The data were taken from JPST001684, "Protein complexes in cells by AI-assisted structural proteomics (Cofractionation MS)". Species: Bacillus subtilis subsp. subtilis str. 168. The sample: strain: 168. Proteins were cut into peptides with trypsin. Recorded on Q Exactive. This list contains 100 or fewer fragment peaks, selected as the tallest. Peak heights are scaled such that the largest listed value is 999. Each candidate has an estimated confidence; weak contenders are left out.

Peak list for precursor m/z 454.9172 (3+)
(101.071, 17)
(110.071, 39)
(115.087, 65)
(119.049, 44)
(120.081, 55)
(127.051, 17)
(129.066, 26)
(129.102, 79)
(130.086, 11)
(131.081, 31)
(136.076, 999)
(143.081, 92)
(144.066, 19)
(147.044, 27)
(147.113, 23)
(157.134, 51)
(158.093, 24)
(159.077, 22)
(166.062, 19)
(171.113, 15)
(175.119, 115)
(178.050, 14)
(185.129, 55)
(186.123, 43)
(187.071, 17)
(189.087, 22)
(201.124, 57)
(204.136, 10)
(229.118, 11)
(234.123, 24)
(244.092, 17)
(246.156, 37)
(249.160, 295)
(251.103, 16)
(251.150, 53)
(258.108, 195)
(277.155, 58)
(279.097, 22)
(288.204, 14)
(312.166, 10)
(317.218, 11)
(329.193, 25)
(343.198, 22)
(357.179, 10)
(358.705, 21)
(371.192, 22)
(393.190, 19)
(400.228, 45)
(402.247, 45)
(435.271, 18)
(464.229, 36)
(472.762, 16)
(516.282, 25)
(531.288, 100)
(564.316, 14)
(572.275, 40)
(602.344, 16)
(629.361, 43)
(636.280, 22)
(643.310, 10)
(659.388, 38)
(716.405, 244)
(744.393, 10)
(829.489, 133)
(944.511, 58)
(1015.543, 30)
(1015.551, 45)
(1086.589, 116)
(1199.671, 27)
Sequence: YLAADLGKENIR
How sure: almost certain
Lower-ranked matches: none
Modifications: none
Formula: C60H99N17O19
Monoisotopic mass: 1361.7303 Da
Error: -0.4 ppm
Intensity explained: 75%
From protein: Enoyl-[acyl-carrier-protein] reductase [NADH] FabI (fabI, P54616)
Location: 174-185
Protein's organism: Bacillus subtilis
Precursor neutral mass: 1361.730 Da
Residues the ladder does not order: none
Peak annotations: y1+ at 175.119; y2+ at 288.204; y3+ at 402.247; y4+ at 531.288; y5+ at 659.388; y6+ at 716.405; y6++ at 358.705; y7+ at 829.489; y8+ at 944.511; y8++ at 472.762; y9+ at 1015.551; y10+ at 1086.589; y11+ at 1199.671; b2+ at 277.155; y1-NH3+ at 158.093; a2+ at 249.160; int. AA-CO at 115.087; int. AA at 143.081; int. LA-CO at 157.134; int. AD-CO at 159.077; int. LG at 171.113; int. LA at 185.129; int. GK at 186.123; int. AD at 187.071; int. DL-CO at 201.124; int. DL at 229.118; int. EN at 244.092; int. AAD at 258.108; int. ENI at 357.179; int. LAAD at 371.192; Imm-Y at 136.076